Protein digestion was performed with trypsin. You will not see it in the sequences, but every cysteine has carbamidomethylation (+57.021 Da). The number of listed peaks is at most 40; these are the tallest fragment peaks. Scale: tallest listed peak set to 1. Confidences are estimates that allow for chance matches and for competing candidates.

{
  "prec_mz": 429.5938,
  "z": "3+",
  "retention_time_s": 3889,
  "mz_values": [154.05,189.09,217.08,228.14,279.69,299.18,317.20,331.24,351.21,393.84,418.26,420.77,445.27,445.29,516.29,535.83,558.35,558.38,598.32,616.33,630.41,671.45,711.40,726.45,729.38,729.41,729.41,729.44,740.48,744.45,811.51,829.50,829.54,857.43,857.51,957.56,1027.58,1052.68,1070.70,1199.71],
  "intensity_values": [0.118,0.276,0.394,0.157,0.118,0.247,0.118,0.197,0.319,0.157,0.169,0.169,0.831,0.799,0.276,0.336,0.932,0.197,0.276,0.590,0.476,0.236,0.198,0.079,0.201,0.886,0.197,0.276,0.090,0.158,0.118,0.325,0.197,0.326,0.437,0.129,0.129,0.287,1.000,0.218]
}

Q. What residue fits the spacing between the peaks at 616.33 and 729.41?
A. The peaks are 113.08 apart, matching leucine or isoleucine (L/I) with residue mass 113.08.

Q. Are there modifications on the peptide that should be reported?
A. None to report.

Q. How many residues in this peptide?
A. Number of residues: 12.

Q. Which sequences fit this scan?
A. SELKGTLINAIK - 0.99

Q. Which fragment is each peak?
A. a2 = 189.09, b2 = 217.08, y3 = 331.24, y4 = 445.29, y5 = 558.35, b6-H2O = 598.32, b6 = 616.33, y6 = 671.45, b7-H2O = 711.40, b7 = 729.41, y8-H2O = 811.51, y8 = 829.50, b10 = 1027.58, y10-H2O = 1052.68, y10 = 1070.70

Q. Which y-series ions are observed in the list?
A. y3, y4, y5, y6, y8 and y10.

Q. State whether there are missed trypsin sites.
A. 1 missed, following K4.

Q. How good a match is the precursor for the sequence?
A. The error is -0.8 ppm relative to the theoretical m/z of 429.5941.

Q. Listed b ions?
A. b2, b6, b7 and b10.